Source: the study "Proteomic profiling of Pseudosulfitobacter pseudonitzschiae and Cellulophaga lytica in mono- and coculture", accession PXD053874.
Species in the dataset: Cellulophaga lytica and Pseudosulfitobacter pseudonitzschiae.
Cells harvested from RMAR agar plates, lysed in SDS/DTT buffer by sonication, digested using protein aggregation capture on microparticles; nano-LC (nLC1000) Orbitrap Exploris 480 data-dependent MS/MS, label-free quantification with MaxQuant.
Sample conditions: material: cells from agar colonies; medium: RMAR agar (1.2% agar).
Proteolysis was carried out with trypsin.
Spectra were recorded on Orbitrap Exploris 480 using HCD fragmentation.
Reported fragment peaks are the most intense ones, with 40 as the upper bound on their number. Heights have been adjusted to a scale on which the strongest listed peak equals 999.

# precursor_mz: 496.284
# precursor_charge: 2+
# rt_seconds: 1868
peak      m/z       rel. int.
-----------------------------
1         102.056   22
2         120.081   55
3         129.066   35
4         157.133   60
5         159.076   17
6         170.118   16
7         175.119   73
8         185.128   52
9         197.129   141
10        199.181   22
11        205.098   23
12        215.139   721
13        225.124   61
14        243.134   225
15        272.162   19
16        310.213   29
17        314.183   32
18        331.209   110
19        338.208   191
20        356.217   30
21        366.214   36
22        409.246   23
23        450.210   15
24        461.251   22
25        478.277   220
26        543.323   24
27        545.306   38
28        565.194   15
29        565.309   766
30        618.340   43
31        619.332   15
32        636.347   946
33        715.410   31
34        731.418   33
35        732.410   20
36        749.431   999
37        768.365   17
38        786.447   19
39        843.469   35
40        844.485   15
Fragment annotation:
mz,ion
102.056,a1
120.081,F immonium
157.133,int. LA-28
159.076,int. AS
175.119,y1
185.128,int. LA
205.098,int. FG
215.139,a2
225.124,b2-18
243.134,b2
272.162,int. LAS
314.183,y3-17
331.209,y3
338.208,b3-18
356.217,b3
366.214,y7-18^2+
409.246,b4-18
461.251,y4-17
478.277,y4
565.309,y5
618.340,y6-18
636.347,y6
731.418,y7-18
732.410,y7-17
749.431,y7
Potential peptides:
#1 EILASFGVR [0.99]
Mods: none
Molecular formula: C45H74N12O13
Calculated mass: 990.5498 Da
Share of listed intensity explained: 91%
Bond coverage: 6 of 8
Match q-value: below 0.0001
Measured neutral mass: 990.553 Da
Stretches of unproven order: E1-I2, G7-V8